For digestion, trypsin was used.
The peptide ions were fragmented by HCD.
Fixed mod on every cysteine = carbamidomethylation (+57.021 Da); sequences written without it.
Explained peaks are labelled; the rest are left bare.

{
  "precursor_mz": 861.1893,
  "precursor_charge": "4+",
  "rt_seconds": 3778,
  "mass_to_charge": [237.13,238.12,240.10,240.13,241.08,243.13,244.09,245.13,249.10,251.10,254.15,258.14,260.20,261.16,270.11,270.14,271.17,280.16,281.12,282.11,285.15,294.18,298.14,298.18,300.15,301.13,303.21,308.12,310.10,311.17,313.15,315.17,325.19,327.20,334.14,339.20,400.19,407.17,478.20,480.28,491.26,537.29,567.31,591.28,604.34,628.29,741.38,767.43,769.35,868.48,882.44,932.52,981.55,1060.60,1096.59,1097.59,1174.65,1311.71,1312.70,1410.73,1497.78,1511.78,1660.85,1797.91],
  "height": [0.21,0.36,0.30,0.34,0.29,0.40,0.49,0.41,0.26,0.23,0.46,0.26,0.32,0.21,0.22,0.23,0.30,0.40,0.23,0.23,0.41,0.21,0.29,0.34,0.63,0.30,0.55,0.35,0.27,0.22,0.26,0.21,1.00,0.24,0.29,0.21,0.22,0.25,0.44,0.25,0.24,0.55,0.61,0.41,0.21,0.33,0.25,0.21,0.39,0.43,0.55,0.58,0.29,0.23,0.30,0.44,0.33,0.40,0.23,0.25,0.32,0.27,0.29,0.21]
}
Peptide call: unassigned
Measured neutral mass: 3440.728 Da